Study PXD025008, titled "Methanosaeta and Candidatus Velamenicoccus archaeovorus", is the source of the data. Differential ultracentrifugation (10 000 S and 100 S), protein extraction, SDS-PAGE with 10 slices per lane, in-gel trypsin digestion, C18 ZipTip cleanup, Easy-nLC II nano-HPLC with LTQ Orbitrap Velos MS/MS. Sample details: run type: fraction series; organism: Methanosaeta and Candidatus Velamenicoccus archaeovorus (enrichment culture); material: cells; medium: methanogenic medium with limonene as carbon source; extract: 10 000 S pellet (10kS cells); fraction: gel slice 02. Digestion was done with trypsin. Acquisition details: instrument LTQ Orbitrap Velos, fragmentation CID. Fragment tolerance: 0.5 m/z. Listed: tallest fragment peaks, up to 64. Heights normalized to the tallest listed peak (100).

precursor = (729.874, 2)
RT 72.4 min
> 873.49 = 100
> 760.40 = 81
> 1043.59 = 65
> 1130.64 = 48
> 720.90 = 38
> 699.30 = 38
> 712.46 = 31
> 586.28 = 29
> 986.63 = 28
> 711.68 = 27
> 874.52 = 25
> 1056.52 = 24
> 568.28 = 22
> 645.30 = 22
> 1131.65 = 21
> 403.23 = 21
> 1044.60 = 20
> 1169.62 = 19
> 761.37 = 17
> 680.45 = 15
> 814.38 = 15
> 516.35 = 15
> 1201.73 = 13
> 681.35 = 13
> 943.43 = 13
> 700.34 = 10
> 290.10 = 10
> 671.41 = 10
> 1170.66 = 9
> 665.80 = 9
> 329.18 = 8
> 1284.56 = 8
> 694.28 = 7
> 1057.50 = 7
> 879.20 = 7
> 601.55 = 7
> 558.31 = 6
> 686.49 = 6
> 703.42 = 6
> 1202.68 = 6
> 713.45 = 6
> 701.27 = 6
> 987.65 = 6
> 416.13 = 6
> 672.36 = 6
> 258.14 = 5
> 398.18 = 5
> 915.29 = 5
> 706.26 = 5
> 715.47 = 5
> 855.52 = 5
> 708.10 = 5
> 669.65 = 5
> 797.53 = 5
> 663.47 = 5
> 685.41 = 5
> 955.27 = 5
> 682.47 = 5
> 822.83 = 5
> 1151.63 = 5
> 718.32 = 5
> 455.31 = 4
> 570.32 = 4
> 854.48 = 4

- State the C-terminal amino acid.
  Residue: arginine (R).

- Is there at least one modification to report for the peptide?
  None to report.

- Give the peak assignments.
  y7 (873.49); y6 (760.40); y9 (1043.59); y10 (1130.64); prec-H2O(2+) (720.90); b8 (699.30); b7 (586.28); y8 (986.63); y7 iso1 (874.52); b11 (1056.52); b7-H2O (568.28); y5 (645.30); y10 iso1 (1131.65); y3 (403.23); y9 iso1 (1044.60); b12 (1169.62); y6 iso1 (761.37); b9 (814.38); y4 (516.35); y11 (1201.73); b10 (943.43); b8 iso1 (700.34); y2 (290.10); a8 (671.41); b12 iso1 (1170.66); y12(2+) (665.80); b4 (329.18); b13 (1284.56); y13(2+) (694.28); b11 iso1 (1057.50); y11(2+) (601.55); a7 (558.31); y11 iso1 (1202.68); y8 iso1 (987.65); b5 (416.13); b3 (258.14); b5-H2O (398.18); y7-H2O (855.52); y13-H2O(2+) (685.41); b12-H2O (1151.63); b6-H2O (455.31)

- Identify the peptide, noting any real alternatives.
  #1 AGEASGLLDEILDR	0.99

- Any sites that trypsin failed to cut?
  Missed sites: 0.

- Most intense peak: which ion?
  m/z: 873.49 | Ion: y7 | Description: the last 7 residues (LDEILDR), charge 1+

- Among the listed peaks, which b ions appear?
  b3, b4, b5, b7, b8, b9, b10, b11, b12 and b13.

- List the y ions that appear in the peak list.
  y2, y3, y4, y5, y6, y7, y8, y9, y10, y11, y12 and y13.